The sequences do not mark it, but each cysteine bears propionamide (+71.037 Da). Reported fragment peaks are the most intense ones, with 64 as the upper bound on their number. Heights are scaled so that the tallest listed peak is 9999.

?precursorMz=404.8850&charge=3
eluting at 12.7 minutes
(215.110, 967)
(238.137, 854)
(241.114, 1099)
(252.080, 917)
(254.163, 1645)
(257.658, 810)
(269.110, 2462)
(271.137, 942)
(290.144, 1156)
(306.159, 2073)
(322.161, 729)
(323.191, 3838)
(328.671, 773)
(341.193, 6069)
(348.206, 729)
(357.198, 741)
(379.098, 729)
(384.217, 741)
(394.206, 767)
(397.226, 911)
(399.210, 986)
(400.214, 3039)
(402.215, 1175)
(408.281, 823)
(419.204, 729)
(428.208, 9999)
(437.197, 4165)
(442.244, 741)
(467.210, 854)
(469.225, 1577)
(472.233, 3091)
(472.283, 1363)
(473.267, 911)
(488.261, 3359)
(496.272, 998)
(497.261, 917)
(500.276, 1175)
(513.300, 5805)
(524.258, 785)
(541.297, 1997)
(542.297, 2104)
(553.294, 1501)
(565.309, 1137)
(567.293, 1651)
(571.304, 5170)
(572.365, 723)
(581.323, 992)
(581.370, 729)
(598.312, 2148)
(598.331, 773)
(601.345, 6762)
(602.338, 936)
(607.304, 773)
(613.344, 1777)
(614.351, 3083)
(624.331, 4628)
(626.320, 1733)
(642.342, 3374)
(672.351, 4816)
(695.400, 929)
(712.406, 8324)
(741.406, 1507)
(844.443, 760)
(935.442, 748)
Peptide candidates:
  RPCLTVMHGK (confidence 99%)
Mods: only the fixed ones; Formula: C51H89N17O13S2; Bond coverage: 6 of 9; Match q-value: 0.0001; Source protein: Syntaxin-binding protein 5 (STXBP5, Q5T5C0); Position in protein: 324-333; Organism: Homo sapiens; Order taken from the database: R1-P2, H8-K10
Peak assignments:
- b3, 428.21
- y3, 341.19
- a4, 513.30
- y5, 571.30
- y6, 672.35
- b5-H2O, 624.33
- b5, 642.34
- y4, 472.23
- a3, 400.21
- b4, 541.30
- b2, 254.16
- int. TVMH, 469.23
- b6, 741.41
- p-NH3(3+), 399.21
- b4-NH3, 524.26
- y7-H2O(2+), 384.22

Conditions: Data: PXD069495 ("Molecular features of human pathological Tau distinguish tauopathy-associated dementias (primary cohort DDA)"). The sample analysed here came from Homo sapiens. Proteins were digested with trypsin. The instrument used was timsTOF Pro.